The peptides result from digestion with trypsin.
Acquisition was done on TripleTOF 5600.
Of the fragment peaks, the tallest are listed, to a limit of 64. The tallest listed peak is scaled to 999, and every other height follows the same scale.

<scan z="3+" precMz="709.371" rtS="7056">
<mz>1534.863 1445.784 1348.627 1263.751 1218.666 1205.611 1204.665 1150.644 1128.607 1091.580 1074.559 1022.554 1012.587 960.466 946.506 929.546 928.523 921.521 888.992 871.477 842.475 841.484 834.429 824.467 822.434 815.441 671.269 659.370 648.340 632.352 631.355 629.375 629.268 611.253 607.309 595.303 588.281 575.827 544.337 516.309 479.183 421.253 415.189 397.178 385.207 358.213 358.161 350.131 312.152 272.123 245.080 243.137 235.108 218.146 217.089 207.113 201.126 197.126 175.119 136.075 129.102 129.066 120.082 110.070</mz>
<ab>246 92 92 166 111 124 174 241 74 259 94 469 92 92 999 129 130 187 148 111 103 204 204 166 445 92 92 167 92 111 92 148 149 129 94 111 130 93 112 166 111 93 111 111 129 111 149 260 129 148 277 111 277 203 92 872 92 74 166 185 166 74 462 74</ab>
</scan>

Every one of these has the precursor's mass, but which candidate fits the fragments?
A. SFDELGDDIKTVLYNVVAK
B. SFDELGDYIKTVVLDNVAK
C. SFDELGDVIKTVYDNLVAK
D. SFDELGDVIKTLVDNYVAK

Option C. Matching b and y ions: 8 for A, 9 for B, 17 for C and 14 for D.

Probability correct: 0.99
Matched peaks: 120.082 is F immonium, 129.102 is y1-H2O, 136.075 is Y immonium, 201.126 is y2-NH3, 207.113 is a2, 218.146 is y2, 235.108 is b2, 272.123 is int. GDV, 350.131 is b3, 358.161 is int. DEL, 385.207 is int. LGDV, 479.183 is b4, 544.337 is y5, 575.827 is y10^2, 659.370 is y6, 822.434 is y7, 824.467 is y15^2, 888.992 is y16^2, 921.521 is y8, 946.506 is y17^2, 1022.554 is y9, 1150.644 is y10, 1205.611 is b11, 1263.751 is y11, 1534.863 is y14